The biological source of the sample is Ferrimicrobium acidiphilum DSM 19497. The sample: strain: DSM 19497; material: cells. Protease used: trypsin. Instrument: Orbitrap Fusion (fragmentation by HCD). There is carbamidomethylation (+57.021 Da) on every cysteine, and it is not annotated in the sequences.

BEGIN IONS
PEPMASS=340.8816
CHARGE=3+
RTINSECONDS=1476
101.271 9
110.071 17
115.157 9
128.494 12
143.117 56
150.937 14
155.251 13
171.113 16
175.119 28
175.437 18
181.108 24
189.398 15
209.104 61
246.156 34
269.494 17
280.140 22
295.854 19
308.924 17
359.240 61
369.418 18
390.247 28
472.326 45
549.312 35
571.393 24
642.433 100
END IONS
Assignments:
| m/z | ion |
|---|---|
| 175.119 | y1 +R |
| 246.156 | y2 +A |
| 359.240 | y3 +I |
| 472.326 | y4 +L |
| 571.393 | y5 +V |
| 642.433 | y6 +A |
| 390.247 | y7 2+ +H |
| 171.113 | b2 +GL |
| 549.312 | b6 |
| 143.117 | a2 |
| 181.108 | internal-AH-CO |
| 209.104 | internal-AH |
| 280.140 | internal-AHA |
| 110.071 | immonium H |
Ranking:
1) GLAHAVLIAR (prob. 99%)
Modifications: none
Calculated mass: 1019.6240 Da
Matched intensity: 77%
Cleavages seen: 8 of 9
Neutral mass: 1019.623 Da
Stretches of unproven order: G1-L2